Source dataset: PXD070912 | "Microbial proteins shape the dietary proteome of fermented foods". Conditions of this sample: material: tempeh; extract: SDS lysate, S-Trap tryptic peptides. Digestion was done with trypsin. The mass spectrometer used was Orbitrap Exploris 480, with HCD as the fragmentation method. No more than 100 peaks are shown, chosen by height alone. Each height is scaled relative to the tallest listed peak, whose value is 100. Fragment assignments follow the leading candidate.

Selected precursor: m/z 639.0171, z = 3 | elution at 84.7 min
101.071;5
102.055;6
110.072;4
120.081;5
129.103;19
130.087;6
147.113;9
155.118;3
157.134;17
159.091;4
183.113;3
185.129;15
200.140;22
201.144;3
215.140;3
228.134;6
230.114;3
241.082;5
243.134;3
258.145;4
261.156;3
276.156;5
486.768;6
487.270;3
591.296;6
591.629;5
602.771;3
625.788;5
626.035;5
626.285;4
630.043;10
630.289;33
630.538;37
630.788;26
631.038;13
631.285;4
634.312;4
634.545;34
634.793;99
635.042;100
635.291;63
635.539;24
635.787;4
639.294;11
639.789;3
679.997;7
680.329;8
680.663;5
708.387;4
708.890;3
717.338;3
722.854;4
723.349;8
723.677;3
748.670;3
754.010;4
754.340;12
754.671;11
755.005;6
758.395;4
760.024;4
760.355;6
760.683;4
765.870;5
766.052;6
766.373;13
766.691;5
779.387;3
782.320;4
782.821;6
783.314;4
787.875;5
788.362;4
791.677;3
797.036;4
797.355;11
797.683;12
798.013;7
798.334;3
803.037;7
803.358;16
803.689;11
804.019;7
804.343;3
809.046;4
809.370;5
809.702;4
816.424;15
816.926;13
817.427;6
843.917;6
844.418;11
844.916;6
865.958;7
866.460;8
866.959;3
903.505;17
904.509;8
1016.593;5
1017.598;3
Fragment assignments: [(903.51, "y(8)"), (1016.59, "y(9) +I"), (708.39, "y(13)²⁺"), (816.42, "y(15)²⁺ +TD"), (865.96, "y(16)²⁺ +V"), (185.13, "b(2) +AL"), (157.13, "a(2)"), (120.08, "imm(F)"), (708.89, "y(13)²⁺ 13C"), (816.93, "y(15)²⁺ 13C"), (817.43, "y(15)²⁺ 13C2"), (866.46, "y(16)²⁺ 13C"), (866.96, "y(16)²⁺ 13C2"), (904.51, "y(8) 13C"), (1017.60, "y(9) 13C")]
Top hit: ALVTDADNVIPKAVDAFR
Conf.: highly likely
Backbone bonds with an ion: 5 of 17; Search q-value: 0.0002; Neutral mass: 1914.029 Da